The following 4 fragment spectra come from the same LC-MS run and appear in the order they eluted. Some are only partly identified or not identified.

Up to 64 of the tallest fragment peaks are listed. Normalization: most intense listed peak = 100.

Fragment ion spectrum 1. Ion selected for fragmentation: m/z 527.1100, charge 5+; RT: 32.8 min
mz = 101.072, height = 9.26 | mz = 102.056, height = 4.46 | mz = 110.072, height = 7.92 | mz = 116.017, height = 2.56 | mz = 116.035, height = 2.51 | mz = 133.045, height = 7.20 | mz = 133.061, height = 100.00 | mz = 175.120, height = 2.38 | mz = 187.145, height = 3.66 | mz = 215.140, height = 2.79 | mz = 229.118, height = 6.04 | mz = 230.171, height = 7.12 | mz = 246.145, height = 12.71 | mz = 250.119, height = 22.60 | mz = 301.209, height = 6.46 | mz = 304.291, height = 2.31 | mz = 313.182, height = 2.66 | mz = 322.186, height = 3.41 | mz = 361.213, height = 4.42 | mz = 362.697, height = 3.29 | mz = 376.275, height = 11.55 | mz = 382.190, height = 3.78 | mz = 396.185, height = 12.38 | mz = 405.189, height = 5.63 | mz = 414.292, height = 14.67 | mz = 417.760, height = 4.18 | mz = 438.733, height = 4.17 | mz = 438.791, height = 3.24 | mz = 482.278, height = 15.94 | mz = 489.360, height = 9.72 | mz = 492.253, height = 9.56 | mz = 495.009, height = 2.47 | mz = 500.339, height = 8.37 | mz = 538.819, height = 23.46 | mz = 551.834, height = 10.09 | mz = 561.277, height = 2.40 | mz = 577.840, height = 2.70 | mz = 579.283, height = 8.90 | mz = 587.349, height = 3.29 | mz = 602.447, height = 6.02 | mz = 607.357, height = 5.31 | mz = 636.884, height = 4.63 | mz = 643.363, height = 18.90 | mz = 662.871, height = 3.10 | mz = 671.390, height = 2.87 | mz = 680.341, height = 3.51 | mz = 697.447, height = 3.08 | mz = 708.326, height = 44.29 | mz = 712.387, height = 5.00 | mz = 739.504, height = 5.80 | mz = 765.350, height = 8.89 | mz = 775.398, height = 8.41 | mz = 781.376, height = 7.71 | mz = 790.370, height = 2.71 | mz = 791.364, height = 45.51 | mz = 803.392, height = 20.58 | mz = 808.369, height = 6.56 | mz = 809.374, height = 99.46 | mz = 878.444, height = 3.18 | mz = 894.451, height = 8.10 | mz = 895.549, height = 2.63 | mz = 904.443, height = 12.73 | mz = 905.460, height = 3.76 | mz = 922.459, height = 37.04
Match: (tmt)-LTPGVHELPVQQPEHHILK(tmt) with an M+1 precursor
Reliability: highly likely
PTMs: a TMT 6/10/11-plex tag on the N-terminus and a TMT 6/10/11-plex tag on K19; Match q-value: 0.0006; Source protein: Protein delta homolog 1 (Dlk1, O70534)
Peaks accounted for:
  101.072 imm. Q
  102.056 imm. E
  110.072 imm. H
  230.171 tag ion
  376.275 y1
  417.760 b6 2+
  438.791 y5 2+
  482.278 b7 2+
  489.360 y2
  538.819 b8 2+
  551.834 y7 2+
  587.349 b9 2+
  602.447 y3
  607.357 y8-NH3 2+
  636.884 b10 2+
  671.390 y9-NH3 2+
  697.447 b5
  739.504 y4

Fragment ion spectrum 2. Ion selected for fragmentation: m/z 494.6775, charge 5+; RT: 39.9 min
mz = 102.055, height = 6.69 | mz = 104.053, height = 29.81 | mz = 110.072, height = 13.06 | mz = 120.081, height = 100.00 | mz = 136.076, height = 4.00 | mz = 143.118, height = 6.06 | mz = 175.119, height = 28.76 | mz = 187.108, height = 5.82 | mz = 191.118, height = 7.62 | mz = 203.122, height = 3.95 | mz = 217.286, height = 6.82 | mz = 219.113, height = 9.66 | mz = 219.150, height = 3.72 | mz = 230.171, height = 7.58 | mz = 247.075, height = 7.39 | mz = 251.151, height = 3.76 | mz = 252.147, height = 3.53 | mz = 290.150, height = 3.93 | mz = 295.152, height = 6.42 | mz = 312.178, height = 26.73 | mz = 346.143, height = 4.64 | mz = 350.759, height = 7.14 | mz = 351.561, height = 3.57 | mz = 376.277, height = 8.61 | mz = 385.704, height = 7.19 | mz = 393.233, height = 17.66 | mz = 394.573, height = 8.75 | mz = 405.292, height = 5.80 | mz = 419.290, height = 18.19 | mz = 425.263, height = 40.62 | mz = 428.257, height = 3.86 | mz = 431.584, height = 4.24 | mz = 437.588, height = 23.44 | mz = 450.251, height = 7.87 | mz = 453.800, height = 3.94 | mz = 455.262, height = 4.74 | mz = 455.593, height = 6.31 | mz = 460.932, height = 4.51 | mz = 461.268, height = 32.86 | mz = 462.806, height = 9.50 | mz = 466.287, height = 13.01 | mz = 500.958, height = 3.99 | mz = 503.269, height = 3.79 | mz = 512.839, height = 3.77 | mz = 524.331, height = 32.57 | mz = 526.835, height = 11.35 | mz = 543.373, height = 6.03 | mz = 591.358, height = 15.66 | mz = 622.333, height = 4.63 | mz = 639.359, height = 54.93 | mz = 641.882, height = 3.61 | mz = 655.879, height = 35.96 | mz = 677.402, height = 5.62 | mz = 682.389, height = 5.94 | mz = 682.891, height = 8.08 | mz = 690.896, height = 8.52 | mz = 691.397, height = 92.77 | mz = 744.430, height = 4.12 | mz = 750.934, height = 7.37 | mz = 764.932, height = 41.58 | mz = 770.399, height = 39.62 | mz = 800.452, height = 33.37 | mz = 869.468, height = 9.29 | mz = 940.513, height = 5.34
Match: (tmt)-K(tmt)IHSQEEAFAVMDVLHR with an M+1 precursor
Reliability: almost certain
PTMs: a TMT 6/10/11-plex tag on the N-terminus and a TMT 6/10/11-plex tag on K1; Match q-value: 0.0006
Peaks accounted for:
  102.055 imm. E
  104.053 imm. M
  110.072 imm. H
  120.081 imm. F
  175.119 y1
  191.118 AF-CO internal
  219.113 AF internal
  230.171 tag ion
  247.075 MD internal
  251.151 IH internal
  290.150 AFA internal
  295.152 y2-NH3
  312.178 y2
  346.143 VMD internal
  350.759 b2 2+
  351.561 b5 3+
  385.704 y6 2+
  394.573 b6 3+
  419.290 b3 2+
  425.263 y3
  437.588 b7 3+
  453.800 b4-H2O 2+
  461.268 b8 3+
  462.806 b4 2+
  524.331 y4
  526.835 b5 2+
  591.358 b6 2+
  622.333 y5-NH3
  639.359 y5
  655.879 b7 2+
  682.389 b8-H2O 2+
  682.891 b8-H2O 2+ isotope
  691.397 b8 2+
  764.932 b9 2+
  770.399 y6
  800.452 b10 2+
  869.468 y7
  940.513 y8

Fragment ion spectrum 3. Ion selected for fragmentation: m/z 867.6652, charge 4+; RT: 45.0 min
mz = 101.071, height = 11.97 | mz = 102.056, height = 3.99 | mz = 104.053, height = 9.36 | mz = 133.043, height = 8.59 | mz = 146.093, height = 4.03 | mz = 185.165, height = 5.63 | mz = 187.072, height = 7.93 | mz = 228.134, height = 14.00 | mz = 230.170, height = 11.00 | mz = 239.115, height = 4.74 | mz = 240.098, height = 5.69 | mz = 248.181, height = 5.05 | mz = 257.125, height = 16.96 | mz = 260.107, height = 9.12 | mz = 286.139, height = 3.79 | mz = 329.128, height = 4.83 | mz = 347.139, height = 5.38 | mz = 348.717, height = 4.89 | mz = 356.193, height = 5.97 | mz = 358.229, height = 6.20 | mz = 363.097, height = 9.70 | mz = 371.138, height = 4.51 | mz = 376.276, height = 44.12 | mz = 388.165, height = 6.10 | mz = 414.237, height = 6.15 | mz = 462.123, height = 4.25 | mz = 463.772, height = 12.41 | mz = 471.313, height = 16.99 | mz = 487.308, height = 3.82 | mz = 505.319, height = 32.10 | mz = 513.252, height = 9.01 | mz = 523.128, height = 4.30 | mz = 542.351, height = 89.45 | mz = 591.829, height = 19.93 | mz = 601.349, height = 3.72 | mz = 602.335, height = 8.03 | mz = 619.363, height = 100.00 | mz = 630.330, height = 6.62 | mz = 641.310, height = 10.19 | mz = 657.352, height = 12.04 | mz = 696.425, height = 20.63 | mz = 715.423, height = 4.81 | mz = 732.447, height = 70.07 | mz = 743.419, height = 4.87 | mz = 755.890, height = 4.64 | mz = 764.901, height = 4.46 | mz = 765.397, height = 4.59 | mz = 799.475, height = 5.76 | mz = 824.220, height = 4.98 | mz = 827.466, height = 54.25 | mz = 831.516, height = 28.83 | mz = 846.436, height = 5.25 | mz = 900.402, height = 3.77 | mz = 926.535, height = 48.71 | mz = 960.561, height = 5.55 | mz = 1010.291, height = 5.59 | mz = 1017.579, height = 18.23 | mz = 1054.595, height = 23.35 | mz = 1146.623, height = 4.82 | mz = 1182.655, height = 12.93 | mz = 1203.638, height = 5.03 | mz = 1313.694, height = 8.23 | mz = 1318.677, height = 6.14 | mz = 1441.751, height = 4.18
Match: (tmt)-QLAPGMVQQMQSVC(cam)SDC(cam)N(deam)GEGEVINEK(tmt)
Reliability: highly likely
PTMs: a TMT 6/10/11-plex tag on the N-terminus, carbamidomethylation on C14, carbamidomethylation on C17, deamidation on N18 and a TMT 6/10/11-plex tag on K27; Precursor error: +2.1 ppm; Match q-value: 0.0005; Source protein: DnaJ homolog subfamily A member 2 (Dnaja2, O35824)
Peaks accounted for:
  101.071 imm. Q
  102.056 imm. E
  104.053 imm. M
  133.043 imm. C(cam)
  187.072 GE internal
  228.134 VQ internal
  230.170 tag ion
  257.125 QQ internal
  260.107 QM internal
  286.139 GEV internal
  329.128 MQS-H2O internal
  347.139 MQS internal
  356.193 VQQ internal
  358.229 b1
  363.097 C(cam)SD internal
  376.276 y1
  388.165 QQM internal
  471.313 b2
  487.308 y2-H2O
  505.319 y2
  513.252 PGMVQ internal
  523.128 C(cam)SDC(cam) internal
  542.351 b3
  601.349 y3-H2O
  619.363 y3
  641.310 PGMVQQ internal
  696.425 b5
  715.423 y4-NH3
  732.447 y4
  799.475 a6
  827.466 b6
  831.516 y5
  926.535 b7
  960.561 y6
  1017.579 y7
  1054.595 b8
  1146.623 y8
  1182.655 b9
  1203.638 y9
  1313.694 b10
  1318.677 y10
  1441.751 b11

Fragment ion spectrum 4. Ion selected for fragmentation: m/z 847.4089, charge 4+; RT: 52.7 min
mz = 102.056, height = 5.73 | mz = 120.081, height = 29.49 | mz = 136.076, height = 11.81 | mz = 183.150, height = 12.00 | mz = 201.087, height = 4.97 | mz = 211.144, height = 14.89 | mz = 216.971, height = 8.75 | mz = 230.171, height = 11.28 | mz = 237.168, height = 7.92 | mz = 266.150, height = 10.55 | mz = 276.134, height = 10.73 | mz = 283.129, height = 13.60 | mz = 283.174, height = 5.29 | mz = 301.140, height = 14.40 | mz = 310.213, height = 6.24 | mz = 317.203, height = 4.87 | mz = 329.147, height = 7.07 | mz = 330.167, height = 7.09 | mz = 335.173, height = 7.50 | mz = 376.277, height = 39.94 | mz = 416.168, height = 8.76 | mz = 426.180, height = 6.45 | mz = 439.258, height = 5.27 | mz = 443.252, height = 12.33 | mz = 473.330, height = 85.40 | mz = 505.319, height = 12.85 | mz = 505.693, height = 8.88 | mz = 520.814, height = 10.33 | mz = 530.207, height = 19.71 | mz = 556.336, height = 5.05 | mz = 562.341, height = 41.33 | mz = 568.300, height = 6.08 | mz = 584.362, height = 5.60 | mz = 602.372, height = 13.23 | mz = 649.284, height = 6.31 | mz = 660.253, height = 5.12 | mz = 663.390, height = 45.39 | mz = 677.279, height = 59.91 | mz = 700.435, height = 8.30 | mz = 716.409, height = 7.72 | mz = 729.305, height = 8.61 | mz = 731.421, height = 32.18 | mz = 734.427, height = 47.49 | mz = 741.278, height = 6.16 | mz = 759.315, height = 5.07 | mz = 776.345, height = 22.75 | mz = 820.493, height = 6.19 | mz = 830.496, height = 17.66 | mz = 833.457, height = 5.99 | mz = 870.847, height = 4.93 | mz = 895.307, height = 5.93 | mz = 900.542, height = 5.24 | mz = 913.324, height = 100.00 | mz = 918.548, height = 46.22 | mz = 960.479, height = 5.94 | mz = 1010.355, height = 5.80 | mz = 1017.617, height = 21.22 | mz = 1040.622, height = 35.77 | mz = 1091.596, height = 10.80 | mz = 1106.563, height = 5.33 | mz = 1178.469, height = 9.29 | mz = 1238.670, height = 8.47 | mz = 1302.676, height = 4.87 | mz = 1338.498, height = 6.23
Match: (tmt)-C(triox)C(cam)AEGDPPAC(cam)YGTVLAEFQPLVEEPK(tmt)
Reliability: about even
Peaks accounted for:
  102.056 imm. E
  120.081 imm. F
  136.076 imm. Y
  183.150 PL-CO internal
  201.087 AE internal
  211.144 PL internal
  230.171 tag ion
  237.168 y2 2+
  266.150 PPA internal
  276.134 FQ internal
  310.213 PLV internal
  376.277 y1
  426.180 PPAC(cam) internal
  439.258 PLVE internal
  473.330 y2
  520.814 y7 2+
  568.300 PLVEE internal
  584.362 y3-H2O
  602.372 y3
  731.421 y4
  741.278 b4
  895.307 b6-H2O
  913.324 b6
  1040.622 y7
  1178.469 b9
  1338.498 b10

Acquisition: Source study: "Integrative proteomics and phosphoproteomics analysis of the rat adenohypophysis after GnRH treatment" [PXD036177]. Species sampled: Rattus norvegicus. Cleaved with trypsin. Instrument: Q Exactive HF (fragmentation by HCD).